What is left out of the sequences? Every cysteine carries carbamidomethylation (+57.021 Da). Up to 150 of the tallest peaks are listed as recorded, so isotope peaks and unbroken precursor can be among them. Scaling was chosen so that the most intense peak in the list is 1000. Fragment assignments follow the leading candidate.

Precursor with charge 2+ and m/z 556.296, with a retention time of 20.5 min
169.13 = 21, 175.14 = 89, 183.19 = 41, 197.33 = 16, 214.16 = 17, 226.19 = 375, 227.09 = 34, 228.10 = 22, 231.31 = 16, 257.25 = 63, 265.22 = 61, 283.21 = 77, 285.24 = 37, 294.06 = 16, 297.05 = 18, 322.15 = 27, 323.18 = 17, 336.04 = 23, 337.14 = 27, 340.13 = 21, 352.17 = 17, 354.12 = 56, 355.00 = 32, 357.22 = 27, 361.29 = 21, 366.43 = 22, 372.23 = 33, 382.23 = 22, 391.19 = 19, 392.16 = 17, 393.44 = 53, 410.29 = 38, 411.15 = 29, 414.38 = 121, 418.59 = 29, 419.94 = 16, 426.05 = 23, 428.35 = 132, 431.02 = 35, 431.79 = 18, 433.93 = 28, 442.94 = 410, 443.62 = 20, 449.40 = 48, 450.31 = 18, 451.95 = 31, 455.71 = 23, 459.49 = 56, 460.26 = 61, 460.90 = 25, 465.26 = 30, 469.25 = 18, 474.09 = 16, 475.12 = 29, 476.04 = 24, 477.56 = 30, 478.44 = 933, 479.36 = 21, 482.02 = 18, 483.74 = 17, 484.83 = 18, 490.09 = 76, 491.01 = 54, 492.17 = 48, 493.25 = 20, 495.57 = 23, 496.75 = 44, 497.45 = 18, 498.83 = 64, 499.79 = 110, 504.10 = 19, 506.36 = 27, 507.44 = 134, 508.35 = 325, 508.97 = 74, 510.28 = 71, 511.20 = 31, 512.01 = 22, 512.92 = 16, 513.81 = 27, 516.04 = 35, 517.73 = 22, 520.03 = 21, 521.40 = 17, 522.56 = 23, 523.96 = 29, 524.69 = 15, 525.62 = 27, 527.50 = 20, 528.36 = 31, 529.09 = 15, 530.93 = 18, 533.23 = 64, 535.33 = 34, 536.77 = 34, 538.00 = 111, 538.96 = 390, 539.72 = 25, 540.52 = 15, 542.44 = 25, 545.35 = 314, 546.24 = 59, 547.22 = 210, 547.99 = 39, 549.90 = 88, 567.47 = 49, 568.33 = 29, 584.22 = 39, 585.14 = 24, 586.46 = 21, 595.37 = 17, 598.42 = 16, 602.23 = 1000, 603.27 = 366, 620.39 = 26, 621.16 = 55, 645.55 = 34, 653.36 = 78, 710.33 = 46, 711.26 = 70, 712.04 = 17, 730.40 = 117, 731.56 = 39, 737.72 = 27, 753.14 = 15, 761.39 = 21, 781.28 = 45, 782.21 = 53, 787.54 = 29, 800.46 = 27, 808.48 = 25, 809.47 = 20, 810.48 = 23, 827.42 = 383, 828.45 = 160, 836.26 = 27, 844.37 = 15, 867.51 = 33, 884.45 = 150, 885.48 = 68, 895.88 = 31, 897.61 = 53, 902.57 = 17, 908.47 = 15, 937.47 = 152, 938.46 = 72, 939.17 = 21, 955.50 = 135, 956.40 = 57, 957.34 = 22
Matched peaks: {"175.14": "y(1)", "545.35": "y(5)", "602.23": "y(6)", "730.40": "y(7)", "827.42": "y(8)", "414.38": "y(8)++", "884.45": "y(9)", "442.94": "y(9)++", "955.50": "y(10)", "478.44": "y(10)++", "285.24": "b(4)", "382.23": "b(5)", "510.28": "b(6)", "808.48": "b(10)", "937.47": "b(11)", "547.22": "p-H2O++", "511.20": "b(6) isotope", "546.24": "y(5) isotope", "603.27": "y(6) isotope", "731.56": "y(7) isotope", "828.45": "y(8) isotope", "885.48": "y(9) isotope", "956.40": "y(10) isotope"}
Top hit: GVAGPKGPSGER (confidence 0.99)
Elemental formula: C46H78N16O16
Calculated mass: 1110.5782 Da
Share of listed intensity explained: 48%
Cleavages seen: 8 of 11
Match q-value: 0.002
Protein: Collagen alpha-1(I) chain (Col1a1, P11087)
Position in protein: 489-500
Species: Mus musculus
Peptide ends: one end was not made by the enzyme
Order not fixed by the main ion series: G1-V2, P8-G10

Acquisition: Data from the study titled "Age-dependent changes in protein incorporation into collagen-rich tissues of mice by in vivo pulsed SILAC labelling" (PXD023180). Material from Mus musculus was analysed. Recorded for this sample: treatment: pulsed SILAC heavy lysine diet. enzyme=trypsin. Ions fragmented via CID. The fragment scans are low resolution (about ±0.5 m/z).